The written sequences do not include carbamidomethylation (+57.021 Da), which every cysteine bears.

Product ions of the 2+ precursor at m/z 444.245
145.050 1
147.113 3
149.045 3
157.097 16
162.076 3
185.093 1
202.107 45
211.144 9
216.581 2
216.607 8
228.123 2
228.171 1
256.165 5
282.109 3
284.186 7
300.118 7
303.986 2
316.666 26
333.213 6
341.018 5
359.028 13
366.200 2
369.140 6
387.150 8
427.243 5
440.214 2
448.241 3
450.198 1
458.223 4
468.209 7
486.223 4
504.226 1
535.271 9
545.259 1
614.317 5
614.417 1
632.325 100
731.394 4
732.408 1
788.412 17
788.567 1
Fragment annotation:
147.113  y1
157.097  b2
185.093  internal PS
228.171  a3
256.165  b3
282.109  internal PSD-H2O
300.118  internal PSD
316.666  y6^2
333.213  y3
366.200  y7^2
387.150  internal PSDS
448.241  y4
535.271  y5
614.317  y6-H2O
632.325  y6
731.394  y7
788.412  y8
Peptide call: VGVPSDSVK
Probability correct: 99%
Could also be: none found
Modified residues: none
Backbone bonds with an ion: 7 of 8
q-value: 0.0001
Protein: Malate dehydrogenase (mdh1aa, A0A8M1P861)
Location: 171-179
Species: Danio rerio
Order taken from the database: S7-V8

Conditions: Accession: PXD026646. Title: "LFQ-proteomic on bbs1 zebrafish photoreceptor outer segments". The sample is from Danio rerio. Experimental condition: material: photoreceptor outer segments (retina); genotype: bbs1 knockout; time: adult, 5 months; extract: sucrose gradient enriched outer segments. Digested with trypsin. MS instrument: Q Exactive HF | fragmentation: HCD.